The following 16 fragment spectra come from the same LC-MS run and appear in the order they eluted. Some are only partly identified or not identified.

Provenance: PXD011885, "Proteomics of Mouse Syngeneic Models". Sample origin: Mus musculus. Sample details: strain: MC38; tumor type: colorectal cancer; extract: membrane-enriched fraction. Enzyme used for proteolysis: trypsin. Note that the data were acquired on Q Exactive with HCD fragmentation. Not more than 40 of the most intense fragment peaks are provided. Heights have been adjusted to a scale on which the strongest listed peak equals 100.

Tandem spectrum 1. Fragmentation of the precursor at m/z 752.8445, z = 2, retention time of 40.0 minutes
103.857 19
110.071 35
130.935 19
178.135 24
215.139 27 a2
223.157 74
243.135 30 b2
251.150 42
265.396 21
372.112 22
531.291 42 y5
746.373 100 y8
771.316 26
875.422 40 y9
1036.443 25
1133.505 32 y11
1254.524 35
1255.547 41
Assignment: LEEEEEGSAPATSR
Match confidence: very likely, 90%
Calculated mass: 1503.6689 Da | Precursor error: +3.7 ppm | Order not shown by the fragments: L1-E2, G7-A9, P10-R14

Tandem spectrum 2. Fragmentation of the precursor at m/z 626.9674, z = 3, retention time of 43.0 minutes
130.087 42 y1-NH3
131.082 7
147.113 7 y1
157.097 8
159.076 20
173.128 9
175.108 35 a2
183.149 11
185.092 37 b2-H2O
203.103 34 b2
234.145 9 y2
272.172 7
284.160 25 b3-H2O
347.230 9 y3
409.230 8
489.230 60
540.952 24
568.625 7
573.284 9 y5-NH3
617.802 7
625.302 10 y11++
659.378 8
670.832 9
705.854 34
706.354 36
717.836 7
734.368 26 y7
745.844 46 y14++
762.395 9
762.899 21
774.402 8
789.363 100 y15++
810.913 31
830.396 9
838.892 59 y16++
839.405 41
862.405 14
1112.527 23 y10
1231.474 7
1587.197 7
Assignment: TTVSGPSHSYQGSQDLSK
Match confidence: near certain, 99%
Calculated mass: 1877.8755 Da | Precursor error: +2.6 ppm | Order not shown by the fragments: G5-S7, S9-Q11, G12-D15

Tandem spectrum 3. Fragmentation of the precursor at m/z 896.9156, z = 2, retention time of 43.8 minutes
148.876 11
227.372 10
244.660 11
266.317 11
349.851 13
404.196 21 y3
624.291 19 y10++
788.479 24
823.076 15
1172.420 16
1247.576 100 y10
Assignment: SSQSGVPLEC[Carbamidomethyl]DTKPC[Carbamidomethyl]K
Match confidence: toss-up, 60%

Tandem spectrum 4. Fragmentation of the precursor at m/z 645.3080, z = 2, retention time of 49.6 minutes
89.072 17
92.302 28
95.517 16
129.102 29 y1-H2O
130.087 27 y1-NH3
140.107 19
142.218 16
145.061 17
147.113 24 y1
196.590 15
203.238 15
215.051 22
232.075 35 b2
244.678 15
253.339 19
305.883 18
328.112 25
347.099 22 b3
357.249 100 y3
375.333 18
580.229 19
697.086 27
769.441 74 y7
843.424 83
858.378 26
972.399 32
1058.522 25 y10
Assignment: AC[Carbamidomethyl]DSSPESVPLK
Match confidence: very likely, 90%
Calculated mass: 1288.5969 Da | Precursor error: +3.5 ppm | Order not shown by the fragments: A1-C2, P6-V9, P10-L11

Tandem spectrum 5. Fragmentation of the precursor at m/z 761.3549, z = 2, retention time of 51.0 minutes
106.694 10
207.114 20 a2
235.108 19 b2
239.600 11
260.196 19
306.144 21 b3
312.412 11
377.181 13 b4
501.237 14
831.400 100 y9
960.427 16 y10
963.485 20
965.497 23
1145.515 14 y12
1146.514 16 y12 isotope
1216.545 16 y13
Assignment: SFAAGQEPDASAASGR
Match confidence: very likely, 90%
Calculated mass: 1520.6855 Da | Precursor error: +6.4 ppm | Order not shown by the fragments: S1-F2, G5-Q6, P8-R16

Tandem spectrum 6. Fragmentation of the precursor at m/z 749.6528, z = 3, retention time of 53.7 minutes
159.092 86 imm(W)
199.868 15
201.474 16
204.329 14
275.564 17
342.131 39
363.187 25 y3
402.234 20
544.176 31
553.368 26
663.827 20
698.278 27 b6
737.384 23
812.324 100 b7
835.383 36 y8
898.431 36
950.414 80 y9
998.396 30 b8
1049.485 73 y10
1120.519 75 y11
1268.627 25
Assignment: HSESEQNWEAVDGSQAESEK
Match confidence: very likely, 90%
Calculated mass: 2245.9360 Da | Precursor error: +0.3 ppm | Order not shown by the fragments: H1-Q6, G13-E17, S18-K20

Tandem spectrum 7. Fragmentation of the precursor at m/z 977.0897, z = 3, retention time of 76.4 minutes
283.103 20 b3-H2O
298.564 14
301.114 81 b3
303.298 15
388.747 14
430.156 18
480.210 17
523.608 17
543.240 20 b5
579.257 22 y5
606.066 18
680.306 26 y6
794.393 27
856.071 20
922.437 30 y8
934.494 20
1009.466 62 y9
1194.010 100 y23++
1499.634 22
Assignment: GNEIEPGNNAYGSQSDTDASELTSEESK
Match confidence: toss-up, 60%

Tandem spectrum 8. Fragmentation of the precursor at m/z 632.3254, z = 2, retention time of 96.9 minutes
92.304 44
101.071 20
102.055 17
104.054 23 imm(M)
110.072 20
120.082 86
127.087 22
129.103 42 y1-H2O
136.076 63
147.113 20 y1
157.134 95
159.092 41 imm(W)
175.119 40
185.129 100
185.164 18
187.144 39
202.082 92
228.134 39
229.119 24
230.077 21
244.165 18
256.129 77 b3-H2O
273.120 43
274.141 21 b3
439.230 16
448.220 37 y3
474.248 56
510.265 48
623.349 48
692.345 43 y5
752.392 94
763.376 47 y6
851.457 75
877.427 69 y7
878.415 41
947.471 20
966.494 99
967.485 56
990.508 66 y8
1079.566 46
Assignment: SSVINAMLWDK
Match confidence: near certain, 99%
Calculated mass: 1262.6329 Da | Precursor error: +2.6 ppm | Order not shown by the fragments: S1-V3, M7-L8, W9-D10
Probable second peptide in the scan: LALDVEIATYR [z=2] - 175.12 -> y1, 185.13 -> b2, 439.23 -> y3, 510.27 -> y4, 623.35 -> y5, 752.39 -> y6, 966.49 -> y8

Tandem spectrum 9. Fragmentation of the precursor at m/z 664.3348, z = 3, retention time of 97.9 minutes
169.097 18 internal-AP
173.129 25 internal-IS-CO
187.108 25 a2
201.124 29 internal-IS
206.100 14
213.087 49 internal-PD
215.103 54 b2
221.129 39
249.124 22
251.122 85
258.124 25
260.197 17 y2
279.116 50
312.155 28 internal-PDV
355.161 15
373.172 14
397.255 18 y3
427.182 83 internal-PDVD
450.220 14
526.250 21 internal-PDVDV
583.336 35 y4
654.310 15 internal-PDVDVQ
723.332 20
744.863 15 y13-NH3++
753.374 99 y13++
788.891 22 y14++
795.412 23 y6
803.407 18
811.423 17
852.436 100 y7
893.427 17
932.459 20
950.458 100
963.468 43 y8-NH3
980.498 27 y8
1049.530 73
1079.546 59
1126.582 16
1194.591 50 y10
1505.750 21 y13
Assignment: VDISAPDVDVQGPDWHLK
Match confidence: near certain, 99%
Calculated mass: 1989.9796 Da | Precursor error: +1.5 ppm | Order not shown by the fragments: V1-D2, I3-S4, P6-V8, D9-V10, P13-D14, L17-K18
Probable second peptide in the scan: MFVGGLSWDTSK [z=2] - 279.12 -> b2, 450.22 -> y4, 723.33 -> y6, 950.46 -> y9, 1049.53 -> y10

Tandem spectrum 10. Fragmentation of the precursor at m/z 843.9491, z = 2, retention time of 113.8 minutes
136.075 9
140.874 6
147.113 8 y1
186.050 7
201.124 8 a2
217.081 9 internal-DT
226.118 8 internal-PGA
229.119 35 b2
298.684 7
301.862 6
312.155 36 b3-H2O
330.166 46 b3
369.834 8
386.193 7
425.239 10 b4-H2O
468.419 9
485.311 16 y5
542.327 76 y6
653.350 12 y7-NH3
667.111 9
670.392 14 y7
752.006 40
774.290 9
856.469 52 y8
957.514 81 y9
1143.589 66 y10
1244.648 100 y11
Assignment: LDTITWTWQGPGALK
Match confidence: near certain, 99%
Calculated mass: 1685.8777 Da | Precursor error: +3.5 ppm | Order not shown by the fragments: L1-D2, P11-L14

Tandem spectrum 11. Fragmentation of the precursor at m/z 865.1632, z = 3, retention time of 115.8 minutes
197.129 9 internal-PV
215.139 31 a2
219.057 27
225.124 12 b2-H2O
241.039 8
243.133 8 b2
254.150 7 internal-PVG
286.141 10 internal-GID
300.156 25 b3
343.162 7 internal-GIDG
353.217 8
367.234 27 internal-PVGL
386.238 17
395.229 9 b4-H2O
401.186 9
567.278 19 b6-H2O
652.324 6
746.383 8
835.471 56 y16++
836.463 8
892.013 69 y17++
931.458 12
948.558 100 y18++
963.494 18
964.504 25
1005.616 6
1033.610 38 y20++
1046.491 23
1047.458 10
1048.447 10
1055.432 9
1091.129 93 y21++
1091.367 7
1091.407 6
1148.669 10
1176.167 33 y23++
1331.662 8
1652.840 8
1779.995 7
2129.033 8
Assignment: ELGIDGLIITNTTVSRPVGLQGALR
Match confidence: very likely, 90%
Calculated mass: 2592.4599 Da | Precursor error: +3.0 ppm | Order not shown by the fragments: E1-L2, G6-L7, T10-R25

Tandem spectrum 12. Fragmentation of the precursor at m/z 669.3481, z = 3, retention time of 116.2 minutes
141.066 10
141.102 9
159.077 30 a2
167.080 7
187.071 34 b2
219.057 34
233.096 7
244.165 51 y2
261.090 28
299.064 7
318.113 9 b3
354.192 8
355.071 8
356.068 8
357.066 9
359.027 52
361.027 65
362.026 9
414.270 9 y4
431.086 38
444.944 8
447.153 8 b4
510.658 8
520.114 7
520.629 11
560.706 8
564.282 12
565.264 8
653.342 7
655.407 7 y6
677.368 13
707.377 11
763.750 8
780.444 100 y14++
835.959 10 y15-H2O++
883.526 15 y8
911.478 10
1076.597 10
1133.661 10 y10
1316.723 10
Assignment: GEMEPSLEHLLDIQGLPK
Match confidence: very likely, 90%
Calculated mass: 2005.0190 Da | Precursor error: +1.7 ppm | Order not shown by the fragments: G1-E2, P5-E8, H9-L10, L11-D12, I13-Q14, G15-L16, P17-K18

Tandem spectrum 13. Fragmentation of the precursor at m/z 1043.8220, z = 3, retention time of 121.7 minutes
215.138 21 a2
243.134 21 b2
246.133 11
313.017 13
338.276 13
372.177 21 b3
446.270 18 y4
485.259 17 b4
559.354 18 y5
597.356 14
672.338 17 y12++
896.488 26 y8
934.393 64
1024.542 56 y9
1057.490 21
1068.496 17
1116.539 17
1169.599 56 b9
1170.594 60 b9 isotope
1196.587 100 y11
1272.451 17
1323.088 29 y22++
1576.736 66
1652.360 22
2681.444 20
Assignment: LEELWLDRNPMC[Carbamidomethyl]DNFGDQSSYISAIR
Match confidence: very likely, 90%
Calculated mass: 3128.4332 Da | Precursor error: +3.5 ppm | Order not shown by the fragments: L1-E2, W5-N9, P10-N14, G16-D17, S19-Y21, S23-R26

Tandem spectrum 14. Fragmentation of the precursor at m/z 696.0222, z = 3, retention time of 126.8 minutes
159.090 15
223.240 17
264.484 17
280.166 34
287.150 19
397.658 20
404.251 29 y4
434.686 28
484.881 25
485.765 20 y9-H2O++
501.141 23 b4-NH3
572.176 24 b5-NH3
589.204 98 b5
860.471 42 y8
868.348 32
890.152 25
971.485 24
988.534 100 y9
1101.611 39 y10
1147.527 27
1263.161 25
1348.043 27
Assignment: QC[Carbamidomethyl]NDAPISVLQEDIVGSLK
Match confidence: very likely, 90%
Calculated mass: 2085.0412 Da | Precursor error: +1.7 ppm | Order not shown by the fragments: Q1-A5, P6-V9, E12-V15, G16-K19

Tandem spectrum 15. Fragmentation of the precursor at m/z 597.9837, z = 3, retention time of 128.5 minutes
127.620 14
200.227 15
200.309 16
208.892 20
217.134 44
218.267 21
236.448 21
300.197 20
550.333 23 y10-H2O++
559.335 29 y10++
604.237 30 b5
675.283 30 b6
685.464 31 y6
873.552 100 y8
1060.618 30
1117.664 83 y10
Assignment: SC[Carbamidomethyl]ENLAPFSTALQLLK
Match confidence: very likely, 90%
Calculated mass: 1790.9237 Da | Precursor error: +3.1 ppm | Order not shown by the fragments: S1-L5, P7-F8, S9-T10, A11-K16

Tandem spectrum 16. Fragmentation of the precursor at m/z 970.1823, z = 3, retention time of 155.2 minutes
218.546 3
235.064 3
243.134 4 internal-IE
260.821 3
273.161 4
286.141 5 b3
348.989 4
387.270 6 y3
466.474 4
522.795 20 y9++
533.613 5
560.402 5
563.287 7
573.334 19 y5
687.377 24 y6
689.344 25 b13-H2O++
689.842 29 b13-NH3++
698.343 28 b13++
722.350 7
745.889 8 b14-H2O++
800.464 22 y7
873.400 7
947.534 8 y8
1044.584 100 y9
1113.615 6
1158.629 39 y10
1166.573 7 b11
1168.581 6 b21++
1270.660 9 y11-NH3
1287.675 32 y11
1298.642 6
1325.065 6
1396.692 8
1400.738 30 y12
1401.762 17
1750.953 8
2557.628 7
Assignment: LGDPAEYAHLVQTIIENPFLNGEVIR
Match confidence: very likely, 90%
Calculated mass: 2907.5131 Da | Precursor error: +4.1 ppm | Order not shown by the fragments: L1-D3, P4-V11, Q12-T13, G22-E23, V24-R26